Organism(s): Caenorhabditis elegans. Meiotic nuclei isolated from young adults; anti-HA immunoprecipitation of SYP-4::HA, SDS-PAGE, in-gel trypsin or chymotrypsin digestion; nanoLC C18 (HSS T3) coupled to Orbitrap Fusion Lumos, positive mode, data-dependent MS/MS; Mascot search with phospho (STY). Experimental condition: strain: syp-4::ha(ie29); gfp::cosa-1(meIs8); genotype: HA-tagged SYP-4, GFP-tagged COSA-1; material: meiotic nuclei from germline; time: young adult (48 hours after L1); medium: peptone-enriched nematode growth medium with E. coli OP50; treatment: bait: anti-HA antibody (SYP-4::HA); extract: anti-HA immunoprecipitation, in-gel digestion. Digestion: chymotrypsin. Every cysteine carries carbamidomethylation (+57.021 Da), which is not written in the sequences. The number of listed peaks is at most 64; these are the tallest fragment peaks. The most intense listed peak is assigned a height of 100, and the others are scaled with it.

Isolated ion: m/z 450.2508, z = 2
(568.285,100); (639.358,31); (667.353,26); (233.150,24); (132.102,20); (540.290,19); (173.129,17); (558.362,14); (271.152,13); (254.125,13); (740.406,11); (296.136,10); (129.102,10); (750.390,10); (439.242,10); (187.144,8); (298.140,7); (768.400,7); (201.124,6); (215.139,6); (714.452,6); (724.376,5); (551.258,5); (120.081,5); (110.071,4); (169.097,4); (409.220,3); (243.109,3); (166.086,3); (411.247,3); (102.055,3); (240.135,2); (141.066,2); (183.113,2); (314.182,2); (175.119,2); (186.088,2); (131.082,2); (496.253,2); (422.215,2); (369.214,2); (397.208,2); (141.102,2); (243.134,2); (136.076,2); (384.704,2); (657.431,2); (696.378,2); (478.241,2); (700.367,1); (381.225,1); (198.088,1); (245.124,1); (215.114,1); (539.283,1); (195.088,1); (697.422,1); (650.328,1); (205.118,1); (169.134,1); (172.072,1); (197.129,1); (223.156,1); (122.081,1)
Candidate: NRPAEVTL (0.99)
PTMs: none; Formula: C38H66N12O13; Calculated mass: 898.4872 Da; Error: -0.2 ppm; Bond coverage: 5 of 7; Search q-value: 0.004; Protein: Nuclear pore complex protein Nup98-Nup96 (npp-10, G5EEH9); Species: Caenorhabditis elegans; Measured neutral mass: 898.487 Da
Peak assignments: immonium E = 102.055, y1 = 132.102, int. PA-CO = 141.102, int. PA = 169.097, int. VT-CO = 173.129, int. VT-H2O = 183.113, int. VT = 201.124, y2-H2O = 215.139, y2 = 233.150, b2-NH3 = 254.125, b2 = 271.152, int. PAE = 298.140, b7++ = 384.704, int. PAEV = 397.208, a4 = 411.247, b4-NH3 = 422.215, b4 = 439.242, a5 = 540.290, b5-NH3 = 551.258, b5 = 568.285, a6 = 639.358, b6-NH3 = 650.328, b6 = 667.353, a7 = 740.406, b7-H2O = 750.390, b7 = 768.400